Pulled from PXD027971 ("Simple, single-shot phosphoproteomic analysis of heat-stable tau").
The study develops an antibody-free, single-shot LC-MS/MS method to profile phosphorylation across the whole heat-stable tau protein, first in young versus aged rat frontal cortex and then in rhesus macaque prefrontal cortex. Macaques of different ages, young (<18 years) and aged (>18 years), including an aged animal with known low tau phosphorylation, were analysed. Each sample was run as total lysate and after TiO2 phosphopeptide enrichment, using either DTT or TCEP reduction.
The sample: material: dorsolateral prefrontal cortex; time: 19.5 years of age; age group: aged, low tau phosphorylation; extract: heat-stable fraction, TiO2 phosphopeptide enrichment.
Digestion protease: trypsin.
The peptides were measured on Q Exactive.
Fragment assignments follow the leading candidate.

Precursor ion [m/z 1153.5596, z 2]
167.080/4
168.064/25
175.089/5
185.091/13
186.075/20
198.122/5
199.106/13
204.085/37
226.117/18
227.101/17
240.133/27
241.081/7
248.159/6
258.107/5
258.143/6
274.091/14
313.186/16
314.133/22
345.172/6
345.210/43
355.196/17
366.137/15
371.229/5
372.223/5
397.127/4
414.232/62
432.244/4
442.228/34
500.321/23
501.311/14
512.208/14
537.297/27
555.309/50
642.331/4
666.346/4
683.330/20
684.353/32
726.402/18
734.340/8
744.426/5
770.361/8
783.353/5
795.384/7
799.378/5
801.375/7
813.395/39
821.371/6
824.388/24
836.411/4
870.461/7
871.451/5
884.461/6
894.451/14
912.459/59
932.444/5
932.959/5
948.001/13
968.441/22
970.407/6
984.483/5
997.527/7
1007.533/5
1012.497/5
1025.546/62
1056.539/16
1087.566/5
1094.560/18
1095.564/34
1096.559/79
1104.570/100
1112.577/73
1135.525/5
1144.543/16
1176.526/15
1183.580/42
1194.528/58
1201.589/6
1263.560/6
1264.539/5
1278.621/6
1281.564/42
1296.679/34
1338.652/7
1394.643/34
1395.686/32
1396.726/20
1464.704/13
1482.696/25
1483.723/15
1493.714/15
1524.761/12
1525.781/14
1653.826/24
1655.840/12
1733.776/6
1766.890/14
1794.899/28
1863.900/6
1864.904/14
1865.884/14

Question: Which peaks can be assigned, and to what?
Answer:
y2 +TK 248.159
y3 +P 345.210
y4 +S(+79.97) 512.208
y7 +PSK 824.388
y9 +GS 968.441
y11 +PE 1194.528
y12 +S 1281.564
y13 +L 1394.643
y14 +V 1493.714
b2 +SP 185.091
b3 +E 314.133
b4 +K 442.228
b5 +I 555.309
b6 +E 684.353
b7 +E 813.395
b8 +V 912.459
b9 +L 1025.546
b10 +S 1112.577
b13 +PEG 1395.686
b17 1794.899
y4-H3PO4 414.232
y7-H3PO4 726.402
y9-H3PO4 870.461
y11-H3PO4 1096.559
y11-H2O 1176.526
y12-H3PO4 1183.580
y12-H2O 1263.560
y12-NH3 1264.539
y13-H3PO4 1296.679
y16-H3PO4 1653.826
y16-H2O 1733.776
y17-H3PO4 1766.890
y18-H3PO4++ 948.001
b2-H2O 167.080
b5-H2O 537.297
b6-H2O 666.346
b7-H2O 795.384
b8-H2O 894.451
b9-H2O 1007.533
b10-H2O 1094.560
b14-H2O 1464.704
b18-H3PO4 1863.900
a8 884.461
prec-H3PO4++ 1104.570
prec-H2O++ 1144.543
PT internal 199.106
PE internal 227.101
EK-H2O internal 240.133
EK internal 258.143
PSK internal 313.186
PEK internal 355.196
EKI internal 371.229

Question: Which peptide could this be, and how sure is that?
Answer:
- SPEKIEEVLSPEGSPSKS(+79.97)PTK [probable, 95%]